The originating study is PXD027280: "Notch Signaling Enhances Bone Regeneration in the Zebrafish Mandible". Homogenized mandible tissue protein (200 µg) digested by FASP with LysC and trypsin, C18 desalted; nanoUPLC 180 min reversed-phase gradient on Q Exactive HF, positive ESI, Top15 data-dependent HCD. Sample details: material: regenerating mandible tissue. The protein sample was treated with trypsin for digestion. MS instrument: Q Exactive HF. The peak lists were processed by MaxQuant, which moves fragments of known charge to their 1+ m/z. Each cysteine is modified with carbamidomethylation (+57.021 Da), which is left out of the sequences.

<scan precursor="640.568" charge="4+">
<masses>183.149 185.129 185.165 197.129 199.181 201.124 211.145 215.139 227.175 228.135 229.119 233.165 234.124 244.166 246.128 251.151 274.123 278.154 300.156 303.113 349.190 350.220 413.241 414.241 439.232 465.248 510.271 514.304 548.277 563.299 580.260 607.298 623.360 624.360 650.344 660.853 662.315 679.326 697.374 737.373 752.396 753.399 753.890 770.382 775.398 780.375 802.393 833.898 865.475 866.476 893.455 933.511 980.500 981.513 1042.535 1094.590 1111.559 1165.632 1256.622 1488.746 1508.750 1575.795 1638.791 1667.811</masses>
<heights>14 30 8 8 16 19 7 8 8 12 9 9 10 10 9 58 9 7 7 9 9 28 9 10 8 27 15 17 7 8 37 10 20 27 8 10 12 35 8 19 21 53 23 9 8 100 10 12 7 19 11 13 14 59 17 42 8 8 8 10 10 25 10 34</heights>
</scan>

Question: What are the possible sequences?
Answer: LHVDPDNFRLLADCITVCAAMK (prob. 99%)

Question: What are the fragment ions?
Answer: b(2)+ at 251.151 | int. AAM at 274.123 | y(2)+ at 278.154 | int. LAD at 300.156 | int. CAA at 303.113 | y(3)+ at 349.190 | b(3)+ at 350.220 | int. LLAD at 413.241 | b(4)+ at 465.248 | y(5)+ at 580.260 | b(11)++ at 660.853 | y(6)+ at 679.326 | b(13)++ at 753.890 | y(20)+++ at 770.382 | y(7)+ at 780.375 | b(14)++ at 833.898 | y(8)+ at 893.455 | b(17)-H2O++ at 981.513 | b(13)-H2O+ at 1488.746

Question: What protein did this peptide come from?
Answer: Hemoglobin subunit beta-1 (ba1, Q90486), residues 97 to 118.

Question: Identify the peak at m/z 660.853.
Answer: The identity of the m/z 660.853 peak is b(11)++: the first 11 residues (LHVDPDNFRLL), charge 2+.

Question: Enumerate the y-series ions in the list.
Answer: y2, y3, y5, y6, y7, y8 and y20.

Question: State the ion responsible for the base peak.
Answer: That's y(7)+ at m/z 780.375, in other words the last 7 residues (TVCAAMK), charge 1+.